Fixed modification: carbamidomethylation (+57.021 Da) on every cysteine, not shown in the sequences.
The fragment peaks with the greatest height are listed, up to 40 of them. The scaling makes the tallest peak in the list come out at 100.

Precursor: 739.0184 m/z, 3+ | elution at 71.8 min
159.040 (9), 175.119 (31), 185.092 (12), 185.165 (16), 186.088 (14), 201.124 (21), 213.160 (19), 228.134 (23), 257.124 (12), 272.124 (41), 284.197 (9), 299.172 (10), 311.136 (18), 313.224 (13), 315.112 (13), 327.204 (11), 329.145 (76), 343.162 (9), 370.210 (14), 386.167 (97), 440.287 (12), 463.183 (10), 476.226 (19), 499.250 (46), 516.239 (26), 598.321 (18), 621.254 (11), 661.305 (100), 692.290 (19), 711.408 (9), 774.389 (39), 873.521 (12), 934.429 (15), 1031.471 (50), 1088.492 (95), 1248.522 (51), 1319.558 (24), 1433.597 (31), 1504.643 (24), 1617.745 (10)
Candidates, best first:
1) [Carbamyl]-DLGGIVLANACGPCIGQWDR (almost certain)
Modified residues: carbamylation on the N-terminus; Explained intensity: 87%; Taxon: Homo sapiens; Neutral mass: 2214.033 Da; Stretches of unproven order: P13-C14, G16-Q17, W18-D19
Assignments:
159.040 9 b1+
175.119 31 y1+
185.092 12 ?
185.165 16 int(IV-CO)
186.088 14 int(AN)
201.124 21 ?
213.160 19 int(IV)
228.134 23 int(LGG)
257.124 12 int(ANA)
272.124 41 b2+
284.197 9 int(VLA)
299.172 10 int(LAN)
311.136 18 b3-H2O+
313.224 13 ?
315.112 13 int(CGP)
327.204 11 int(GGIV)
329.145 76 b3+
343.162 9 ?
370.210 14 int(LANA)
386.167 97 b4+
440.287 12 ?
463.183 10 ?
476.226 19 y3+
499.250 46 b5+
516.239 26 y8++
598.321 18 b6+
621.254 11 ?
661.305 100 y5+
692.290 19 ?
711.408 9 b7+
774.389 39 y6+
873.521 12 ?
934.429 15 ?
1031.471 50 y8+
1088.492 95 y9+
1248.522 51 y10+
1319.558 24 y11+
1433.597 31 y12+
1504.643 24 y13+
1617.745 10 ?

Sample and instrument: The material is from Homo sapiens. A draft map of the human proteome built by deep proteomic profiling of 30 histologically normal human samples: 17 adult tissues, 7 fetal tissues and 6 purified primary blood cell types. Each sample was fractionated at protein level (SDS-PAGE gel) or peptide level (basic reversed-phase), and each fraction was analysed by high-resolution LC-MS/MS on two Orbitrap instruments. Recorded for this sample: clinical group: histologically normal; time: adult; material: CD4+ T cells; extract: basic reversed-phase peptide fractionation; method: basic reversed-phase fractionation, LTQ Orbitrap Elite; fraction: 16. Digestion: trypsin. Fragmentation by HCD.